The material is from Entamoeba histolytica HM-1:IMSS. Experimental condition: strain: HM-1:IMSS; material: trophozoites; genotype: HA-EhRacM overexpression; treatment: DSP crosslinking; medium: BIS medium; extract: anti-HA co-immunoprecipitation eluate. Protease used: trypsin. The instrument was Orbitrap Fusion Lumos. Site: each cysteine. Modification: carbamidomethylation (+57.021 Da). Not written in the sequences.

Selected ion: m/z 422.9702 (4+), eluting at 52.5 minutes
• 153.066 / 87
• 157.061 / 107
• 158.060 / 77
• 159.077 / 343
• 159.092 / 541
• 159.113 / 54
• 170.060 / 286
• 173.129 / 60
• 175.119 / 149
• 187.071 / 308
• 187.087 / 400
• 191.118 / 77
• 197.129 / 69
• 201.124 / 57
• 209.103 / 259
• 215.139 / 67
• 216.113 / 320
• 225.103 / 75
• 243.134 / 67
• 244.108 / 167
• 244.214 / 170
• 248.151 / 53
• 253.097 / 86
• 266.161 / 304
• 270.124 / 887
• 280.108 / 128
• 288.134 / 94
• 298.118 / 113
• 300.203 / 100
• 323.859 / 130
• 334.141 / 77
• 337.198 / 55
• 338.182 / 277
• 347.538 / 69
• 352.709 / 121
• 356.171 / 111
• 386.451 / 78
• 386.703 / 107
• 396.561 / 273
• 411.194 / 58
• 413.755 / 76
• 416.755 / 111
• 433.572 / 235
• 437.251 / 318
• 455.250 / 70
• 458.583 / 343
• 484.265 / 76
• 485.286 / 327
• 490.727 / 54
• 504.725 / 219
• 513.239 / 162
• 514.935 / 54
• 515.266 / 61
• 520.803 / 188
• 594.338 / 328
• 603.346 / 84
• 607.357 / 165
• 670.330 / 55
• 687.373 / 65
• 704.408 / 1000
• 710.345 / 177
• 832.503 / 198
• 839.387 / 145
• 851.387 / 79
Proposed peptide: EWGEFAHKPGIVYR
Probability: 99%
Competing matches: n/a
Chemical formula: C80H113N21O20; Calculated monoisotopic mass: 1687.8471 Da; Precursor error: +2.7 ppm; Explained intensity: 60%; Bonds covered: 10 of 13; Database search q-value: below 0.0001; From protein: Dynamin-1-like protein, putative (EHI_013180, C4LX84); Position in protein: 77-90; Species: Entamoeba histolytica; Precursor neutral mass: 1687.852 Da; Residues whose order the peaks leave open: E1-W2, G3-E4, G10-I11
What each peak is: 159.077 is internal GE-CO, 159.092 is imm W, 175.119 is y1, 187.071 is internal GE, 209.103 is internal AH, 216.113 is internal WG-CO, 244.108 is internal WG, 266.161 is internal HK, 288.134 is a2, 298.118 is b2-H2O, 323.859 is y8+++, 334.141 is internal GEF, 337.198 is internal AHK, 338.182 is y2, 347.538 is y9+++, 352.709 is y6++, 356.171 is internal FAH, 396.561 is y10+++, 416.755 is y7++, 437.251 is y3, 458.583 is y12+++, 484.265 is internal FAHK, 485.286 is y8++, 520.803 is y9++, 594.338 is y10++, 607.357 is y5, 687.373 is y12++, 704.408 is y6, 832.503 is y7